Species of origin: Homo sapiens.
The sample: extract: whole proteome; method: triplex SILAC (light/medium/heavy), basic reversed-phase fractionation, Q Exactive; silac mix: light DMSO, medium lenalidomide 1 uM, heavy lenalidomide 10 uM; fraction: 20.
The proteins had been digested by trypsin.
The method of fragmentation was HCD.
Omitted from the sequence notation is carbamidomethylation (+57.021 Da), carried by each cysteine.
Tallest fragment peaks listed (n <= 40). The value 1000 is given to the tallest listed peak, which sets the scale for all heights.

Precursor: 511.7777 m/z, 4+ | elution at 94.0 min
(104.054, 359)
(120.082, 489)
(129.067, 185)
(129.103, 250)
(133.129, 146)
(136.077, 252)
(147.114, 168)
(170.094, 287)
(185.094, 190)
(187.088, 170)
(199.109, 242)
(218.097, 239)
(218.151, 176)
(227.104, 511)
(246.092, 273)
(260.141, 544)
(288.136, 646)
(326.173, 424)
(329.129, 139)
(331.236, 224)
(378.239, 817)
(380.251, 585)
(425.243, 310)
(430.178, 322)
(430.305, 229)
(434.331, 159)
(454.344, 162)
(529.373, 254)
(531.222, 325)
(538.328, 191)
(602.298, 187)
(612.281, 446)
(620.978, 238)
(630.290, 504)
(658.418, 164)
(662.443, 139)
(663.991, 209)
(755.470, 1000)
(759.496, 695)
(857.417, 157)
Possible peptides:
1) TWGADVINMTTVPEVVLAK (confidence 99%)
Mods: none | Molecular formula: C92H150N22O28S | Calculated monoisotopic mass: 2043.0711 Da | Error: +5.2 ppm | Share of listed intensity explained: 70% | Bond coverage: 11 of 18 | Protein's organism: Homo sapiens | Order not shown by the fragments: T1-W2, G3-D5, I7-N8, M9-V12
Marked peaks:
(104.054, 359) imm(M)
(120.082, 489) unknown
(129.067, 185) internal-GA
(129.103, 250) y1-H2O
(133.129, 146) unknown
(136.077, 252) unknown
(147.114, 168) y1
(170.094, 287) unknown
(185.094, 190) unknown
(187.088, 170) unknown
(199.109, 242) internal-PE-CO
(218.097, 239) internal-NM-CO
(218.151, 176) y2
(227.104, 511) internal-PE
(246.092, 273) internal-NM
(260.141, 544) a2
(288.136, 646) b2
(326.173, 424) internal-VPE
(329.129, 139) unknown
(331.236, 224) y3
(378.239, 817) y7++
(380.251, 585) unknown
(425.243, 310) internal-VPEV
(430.178, 322) internal-WGAD
(430.305, 229) y4
(434.331, 159) unknown
(454.344, 162) unknown
(529.373, 254) y5
(531.222, 325) b5
(538.328, 191) internal-PEVVL
(602.298, 187) a6
(612.281, 446) b6-H2O
(620.978, 238) unknown
(630.290, 504) b6
(658.418, 164) y6
(662.443, 139) unknown
(663.991, 209) unknown
(755.470, 1000) y7
(759.496, 695) unknown
(857.417, 157) b8